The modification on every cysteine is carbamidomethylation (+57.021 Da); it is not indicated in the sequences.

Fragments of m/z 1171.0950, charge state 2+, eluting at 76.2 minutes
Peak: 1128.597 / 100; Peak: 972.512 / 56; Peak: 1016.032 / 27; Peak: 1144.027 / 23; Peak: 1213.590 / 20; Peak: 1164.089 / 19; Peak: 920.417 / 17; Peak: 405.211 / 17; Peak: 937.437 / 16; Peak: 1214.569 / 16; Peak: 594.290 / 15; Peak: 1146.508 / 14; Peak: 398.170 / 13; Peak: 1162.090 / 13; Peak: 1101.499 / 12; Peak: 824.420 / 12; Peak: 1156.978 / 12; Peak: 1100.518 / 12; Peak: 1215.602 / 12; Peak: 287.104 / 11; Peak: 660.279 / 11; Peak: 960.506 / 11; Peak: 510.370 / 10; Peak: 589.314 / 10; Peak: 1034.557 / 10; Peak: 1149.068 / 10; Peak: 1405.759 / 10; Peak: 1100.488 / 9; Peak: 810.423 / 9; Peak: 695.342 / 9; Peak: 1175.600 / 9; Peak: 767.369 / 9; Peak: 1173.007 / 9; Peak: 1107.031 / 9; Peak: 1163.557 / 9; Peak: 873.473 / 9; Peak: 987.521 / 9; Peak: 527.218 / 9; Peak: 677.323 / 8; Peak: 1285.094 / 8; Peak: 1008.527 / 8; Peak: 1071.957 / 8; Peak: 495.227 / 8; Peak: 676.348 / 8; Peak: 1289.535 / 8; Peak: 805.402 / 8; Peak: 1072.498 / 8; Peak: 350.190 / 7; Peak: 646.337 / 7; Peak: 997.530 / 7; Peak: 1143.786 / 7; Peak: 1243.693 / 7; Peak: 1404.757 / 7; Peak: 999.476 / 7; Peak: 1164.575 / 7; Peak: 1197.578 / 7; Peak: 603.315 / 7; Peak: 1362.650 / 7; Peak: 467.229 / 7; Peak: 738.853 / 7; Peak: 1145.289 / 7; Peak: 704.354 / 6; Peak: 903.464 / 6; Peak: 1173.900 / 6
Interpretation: FYSPVTQNYLPASNLGAITER, probability 0.99
Formula: C106H161N27O33
Explained intensity: 48%
Bonds covered: 11 of 20
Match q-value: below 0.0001
Stretches of unproven order: F1-Y2, Q7-N8, P11-A12, N14-I18, T19-R21
Fragment ions:
m/z 405.211: y3
m/z 873.473: y8
m/z 960.506: y9
m/z 1128.597: y11
m/z 1404.757: y13
m/z 972.512: y18++
m/z 1016.032: y19++
m/z 398.170: b3
m/z 495.227: b4
m/z 594.290: b5
m/z 695.342: b6
m/z 937.437: b8
m/z 1100.518: b9
m/z 1213.590: b10
m/z 677.323: b6-H2O
m/z 805.402: b7-H2O
m/z 920.417: b8-NH3
m/z 467.229: a4
m/z 1162.090: p-H2O++
m/z 1405.759: y13 M+1

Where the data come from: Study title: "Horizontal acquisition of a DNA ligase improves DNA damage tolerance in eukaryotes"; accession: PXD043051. The sample derives from Adineta vaga. Sample details: material: whole animal soluble protein extract. Digestion was done with trypsin. Acquisition instrument: timsTOF Pro.